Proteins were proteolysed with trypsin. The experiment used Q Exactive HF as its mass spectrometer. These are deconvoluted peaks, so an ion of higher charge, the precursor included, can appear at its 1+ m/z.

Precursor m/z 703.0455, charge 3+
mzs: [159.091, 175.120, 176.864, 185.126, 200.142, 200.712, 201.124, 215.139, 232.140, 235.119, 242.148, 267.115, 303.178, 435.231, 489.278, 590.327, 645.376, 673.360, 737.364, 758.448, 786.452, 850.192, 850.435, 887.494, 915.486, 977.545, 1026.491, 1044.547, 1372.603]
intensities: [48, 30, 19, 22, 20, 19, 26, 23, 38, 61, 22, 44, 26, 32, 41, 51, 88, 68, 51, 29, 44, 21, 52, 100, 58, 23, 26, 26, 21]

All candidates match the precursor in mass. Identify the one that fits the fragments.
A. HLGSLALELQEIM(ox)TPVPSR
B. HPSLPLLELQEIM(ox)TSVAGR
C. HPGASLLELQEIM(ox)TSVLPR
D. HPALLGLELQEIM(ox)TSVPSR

The answer is B, HPSLPLLELQEIM(ox)TSVAGR. For the b and y ions, the match counts are 1 for A, 12 for B, 2 for C and 2 for D.

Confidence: 0.99
Peak labels: 175.120: y1 | 201.124: int. SL | 232.140: y2 | 235.119: b2 | 242.148: int. LQ | 303.178: y3 | 435.231: b4 | 489.278: y5 | 590.327: y6 | 645.376: b6 | 673.360: y7-CH4SO | 737.364: y7 | 758.448: b7 | 786.452: y8-CH4SO | 850.435: y8 | 887.494: b8 | 915.486: y9-CH4SO